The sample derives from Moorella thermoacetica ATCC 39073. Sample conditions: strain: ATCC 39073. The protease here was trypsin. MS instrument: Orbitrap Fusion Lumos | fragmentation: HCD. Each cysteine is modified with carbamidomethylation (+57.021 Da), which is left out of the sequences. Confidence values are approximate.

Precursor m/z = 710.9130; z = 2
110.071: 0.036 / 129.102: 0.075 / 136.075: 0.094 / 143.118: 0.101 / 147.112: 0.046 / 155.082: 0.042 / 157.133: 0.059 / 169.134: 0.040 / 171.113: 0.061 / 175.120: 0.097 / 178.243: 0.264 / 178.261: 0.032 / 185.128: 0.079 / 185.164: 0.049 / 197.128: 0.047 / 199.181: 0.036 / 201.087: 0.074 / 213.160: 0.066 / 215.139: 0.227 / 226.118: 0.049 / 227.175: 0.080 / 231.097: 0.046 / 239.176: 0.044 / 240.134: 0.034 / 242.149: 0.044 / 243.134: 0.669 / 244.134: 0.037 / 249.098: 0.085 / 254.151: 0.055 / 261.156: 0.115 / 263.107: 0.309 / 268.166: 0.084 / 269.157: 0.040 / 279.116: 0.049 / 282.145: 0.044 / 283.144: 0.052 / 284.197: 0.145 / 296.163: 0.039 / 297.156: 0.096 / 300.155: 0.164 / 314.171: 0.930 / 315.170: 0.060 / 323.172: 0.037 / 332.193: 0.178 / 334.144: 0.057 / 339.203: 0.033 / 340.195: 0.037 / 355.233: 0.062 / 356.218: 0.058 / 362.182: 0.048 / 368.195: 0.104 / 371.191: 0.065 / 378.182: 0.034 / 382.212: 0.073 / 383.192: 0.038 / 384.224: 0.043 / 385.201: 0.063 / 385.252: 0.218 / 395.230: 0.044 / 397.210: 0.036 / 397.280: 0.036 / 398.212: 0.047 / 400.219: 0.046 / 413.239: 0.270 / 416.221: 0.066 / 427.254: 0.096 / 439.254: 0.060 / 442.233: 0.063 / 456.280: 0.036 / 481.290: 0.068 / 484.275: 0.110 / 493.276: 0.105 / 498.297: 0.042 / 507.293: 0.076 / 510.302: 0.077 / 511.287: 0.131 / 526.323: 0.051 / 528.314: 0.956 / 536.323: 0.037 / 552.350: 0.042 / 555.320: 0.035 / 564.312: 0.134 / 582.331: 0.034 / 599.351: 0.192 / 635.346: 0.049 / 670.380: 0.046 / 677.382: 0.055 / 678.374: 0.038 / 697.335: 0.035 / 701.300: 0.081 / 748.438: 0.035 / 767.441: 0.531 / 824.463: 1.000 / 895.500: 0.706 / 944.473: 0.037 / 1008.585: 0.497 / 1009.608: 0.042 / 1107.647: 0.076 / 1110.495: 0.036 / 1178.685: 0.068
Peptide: LEAVLAGPAAPVANK
ID confidence: very strong
Chemical formula: C64H109N17O19 | Monoisotopic mass: 1419.8086 Da | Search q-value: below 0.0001 | Measured neutral mass: 1419.811 Da | Order not fixed by the main ion series: L1-E2, P8-A9, P11-V12
Explained peaks:
m/z 824.463: y9
m/z 528.314: y5
m/z 314.171: b3
m/z 895.500: y10
m/z 243.134: b2
m/z 767.441: y8
m/z 1008.585: y11
m/z 413.239: b4
m/z 215.139: a2
m/z 599.351: y6
m/z 332.193: y3
m/z 300.155: EAV internal
m/z 284.197: AVL internal
m/z 511.287: y5-NH3
m/z 261.156: y2
m/z 143.118: AV-CO internal
m/z 297.156: AGPA internal
m/z 268.166: APV internal
m/z 185.128: LA internal
m/z 507.293: PAAPVA internal
m/z 1107.647: y12
m/z 129.102: y1-H2O
m/z 201.087: EA internal
m/z 1178.685: y13
m/z 213.160: VL internal
m/z 355.233: AVLA internal
m/z 171.113: AV internal
m/z 315.170: y3-NH3
m/z 157.133: LA-CO internal
m/z 526.323: b5
m/z 185.164: VL-CO internal
m/z 226.118: AGP internal
m/z 197.128: PV internal
m/z 147.112: y1
m/z 282.145: EAV-H2O internal
m/z 395.230: b4-H2O
m/z 242.149: LAG internal
m/z 384.224: y8²⁺
m/z 155.082: GP internal
m/z 169.134: PV-CO internal
m/z 296.163: b3-H2O
m/z 240.134: PAA internal
m/z 339.203: LAGP internal